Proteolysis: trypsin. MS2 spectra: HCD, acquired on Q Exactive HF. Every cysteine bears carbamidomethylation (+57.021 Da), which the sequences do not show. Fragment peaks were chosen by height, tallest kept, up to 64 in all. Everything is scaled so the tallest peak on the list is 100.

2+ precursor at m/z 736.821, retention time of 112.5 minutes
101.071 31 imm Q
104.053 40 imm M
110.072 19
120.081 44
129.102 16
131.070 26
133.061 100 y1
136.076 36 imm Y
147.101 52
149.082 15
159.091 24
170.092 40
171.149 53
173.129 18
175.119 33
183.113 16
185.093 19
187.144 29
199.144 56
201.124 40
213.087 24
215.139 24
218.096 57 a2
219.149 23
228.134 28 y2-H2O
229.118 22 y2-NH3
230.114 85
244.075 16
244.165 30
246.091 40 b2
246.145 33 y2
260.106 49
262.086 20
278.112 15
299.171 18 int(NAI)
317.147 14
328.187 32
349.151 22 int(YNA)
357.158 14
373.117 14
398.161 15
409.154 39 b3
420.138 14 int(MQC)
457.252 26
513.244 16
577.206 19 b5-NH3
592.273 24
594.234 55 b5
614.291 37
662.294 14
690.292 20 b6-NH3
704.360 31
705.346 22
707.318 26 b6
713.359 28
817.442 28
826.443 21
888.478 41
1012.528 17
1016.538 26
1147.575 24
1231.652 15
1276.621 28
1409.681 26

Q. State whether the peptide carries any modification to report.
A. No, nothing to report.

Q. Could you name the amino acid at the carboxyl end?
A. Asparagine, N.

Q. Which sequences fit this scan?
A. {"NMYNAIMQCTLN": "confident, 99%"}

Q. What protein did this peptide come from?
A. Dynein gamma chain, flagellar outer arm (ODA2, Q39575), residues 862 to 873.